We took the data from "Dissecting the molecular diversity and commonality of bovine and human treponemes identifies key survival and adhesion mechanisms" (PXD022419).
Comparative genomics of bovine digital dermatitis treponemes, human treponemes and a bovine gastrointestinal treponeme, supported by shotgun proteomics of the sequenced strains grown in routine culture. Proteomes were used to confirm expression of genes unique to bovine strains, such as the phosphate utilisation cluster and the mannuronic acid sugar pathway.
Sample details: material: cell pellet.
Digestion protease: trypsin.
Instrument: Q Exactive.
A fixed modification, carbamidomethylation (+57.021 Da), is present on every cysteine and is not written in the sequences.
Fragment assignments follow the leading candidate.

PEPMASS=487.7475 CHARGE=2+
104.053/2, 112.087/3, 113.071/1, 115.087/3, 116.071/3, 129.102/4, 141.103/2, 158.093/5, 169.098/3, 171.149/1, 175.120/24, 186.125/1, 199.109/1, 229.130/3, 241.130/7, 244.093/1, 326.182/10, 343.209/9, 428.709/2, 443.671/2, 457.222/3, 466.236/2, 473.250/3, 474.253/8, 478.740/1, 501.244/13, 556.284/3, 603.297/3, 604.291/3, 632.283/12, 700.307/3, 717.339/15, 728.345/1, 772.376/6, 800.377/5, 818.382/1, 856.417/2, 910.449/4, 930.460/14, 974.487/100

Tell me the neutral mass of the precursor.
973.480 Da; that is (m/z − 1.00728) times 2.

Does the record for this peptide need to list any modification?
No modifications to list.

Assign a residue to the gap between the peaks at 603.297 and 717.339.
Observed difference: 114.042. Matching residue: asparagine (N). Residue mass: 114.043.

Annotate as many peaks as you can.
104.053 (imm M); 112.087 (imm R-NH3); 141.103 (int. PA-CO); 158.093 (y1-NH3); 169.098 (int. PA); 175.120 (y1); 229.130 (y2-NH3); 241.130 (b2-NH3); 244.093 (int. NE); 326.182 (y3-NH3); 343.209 (y3); 428.709 (y7-NH3²⁺); 457.222 (y4-NH3); 473.250 (a4); 474.253 (y4); 478.740 (precursor-H2O²⁺); 501.244 (b4); 603.297 (y5); 604.291 (a5); 632.283 (b5); 700.307 (y6-NH3); 717.339 (y6); 772.376 (a7); 800.377 (b7); 856.417 (y7-NH3); 974.487 (precursor)

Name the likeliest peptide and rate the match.
TRNEMPAR - very high, 99%

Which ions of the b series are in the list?
b4, b5 and b7.